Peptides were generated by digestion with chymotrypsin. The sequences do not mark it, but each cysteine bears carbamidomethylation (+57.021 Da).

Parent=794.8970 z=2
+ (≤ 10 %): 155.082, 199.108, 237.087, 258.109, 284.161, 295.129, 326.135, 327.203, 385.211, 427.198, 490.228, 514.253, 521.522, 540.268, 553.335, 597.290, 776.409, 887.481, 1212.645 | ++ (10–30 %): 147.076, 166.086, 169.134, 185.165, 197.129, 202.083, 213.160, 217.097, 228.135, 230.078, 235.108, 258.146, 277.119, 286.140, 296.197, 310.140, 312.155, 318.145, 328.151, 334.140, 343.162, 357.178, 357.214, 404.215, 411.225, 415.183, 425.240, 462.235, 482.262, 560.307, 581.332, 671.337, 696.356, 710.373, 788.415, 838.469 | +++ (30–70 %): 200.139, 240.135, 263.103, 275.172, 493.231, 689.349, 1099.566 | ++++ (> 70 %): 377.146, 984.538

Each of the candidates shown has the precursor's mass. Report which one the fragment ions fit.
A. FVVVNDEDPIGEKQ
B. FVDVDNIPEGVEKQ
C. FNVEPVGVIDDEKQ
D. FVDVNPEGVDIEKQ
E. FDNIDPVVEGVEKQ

Pick E, FDNIDPVVEGVEKQ.

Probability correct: 0.99
Fragment matches:
ion	m/z
y1	147.08
PV-CO internal	169.13
PV internal	197.13
NI-CO internal	200.14
DN-CO internal	202.08
NI internal	228.14
DN internal	230.08
a2	235.11
y2-NH3	258.15
b2	263.10
y2	275.17
VEG internal	286.14
PVV internal	296.20
DPV internal	312.16
DNI internal	343.16
VEK internal	357.21
b3	377.15
VVEG internal	385.21
y3	404.22
DPVV internal	411.23
EGVE internal	415.18
IDPV internal	425.24
a4	462.24
PVVEG internal	482.26
b4	490.23
y5	560.31
PVVEGV internal	581.33
y6-H2O	671.34
y6	689.35
y7	788.42
y8	887.48
y9	984.54
y10	1099.57
y11	1212.65